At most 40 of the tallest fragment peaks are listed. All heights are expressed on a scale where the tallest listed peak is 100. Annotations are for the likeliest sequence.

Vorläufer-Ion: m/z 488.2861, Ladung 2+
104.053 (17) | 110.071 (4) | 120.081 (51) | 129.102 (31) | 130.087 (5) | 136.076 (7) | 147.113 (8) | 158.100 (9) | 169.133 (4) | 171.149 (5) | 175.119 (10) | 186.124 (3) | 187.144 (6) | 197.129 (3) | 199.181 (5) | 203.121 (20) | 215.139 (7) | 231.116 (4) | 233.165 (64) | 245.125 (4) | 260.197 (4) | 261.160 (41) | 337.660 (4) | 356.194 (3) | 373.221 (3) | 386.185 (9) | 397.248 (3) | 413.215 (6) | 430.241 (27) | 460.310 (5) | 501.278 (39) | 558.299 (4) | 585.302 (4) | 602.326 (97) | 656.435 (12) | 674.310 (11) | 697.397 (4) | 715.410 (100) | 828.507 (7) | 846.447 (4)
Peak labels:
- y(1) +R, 175.119
- y(3) +PT, 373.221
- y(4) +G, 430.241
- y(5) +A, 501.278
- y(6) +T, 602.326
- y(7) +I, 715.410
- b(2) +FL, 261.160
- y(3)-NH3, 356.194
- y(4)-NH3, 413.215
- y(6)-NH3, 585.302
- y(7)-H2O, 697.397
- a(2), 233.165
- internal IT-CO, 187.144
- internal IT-H2O, 197.129
- internal IT, 215.139
- immonium F, 120.081
Proposed peptide: FLITAGPTR, probability 0.99
Modifications: none
Molecular formula: C45H74N12O12
Monoisotopic mass: 974.5549 Da
Error: +2.8 ppm
Explained intensity: 71%
Backbone bonds with an ion: 6 of 8
Protein: Phosphopantothenate--cysteine ligase (Amuc_0471, B2UNT9)
Stretches of unproven order: F1-L2, P7-T8

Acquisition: In terms of species, the sample is from Akkermansia muciniphila ATCC BAA-835. Conditions of this sample: strain: MucT (ATCC BAA-835); material: cells; medium: basal medium; treatment: vehicle control; time: 12 h. The digesting enzyme was trypsin. Spectra from Orbitrap Exploris 480, fragmentation method HCD.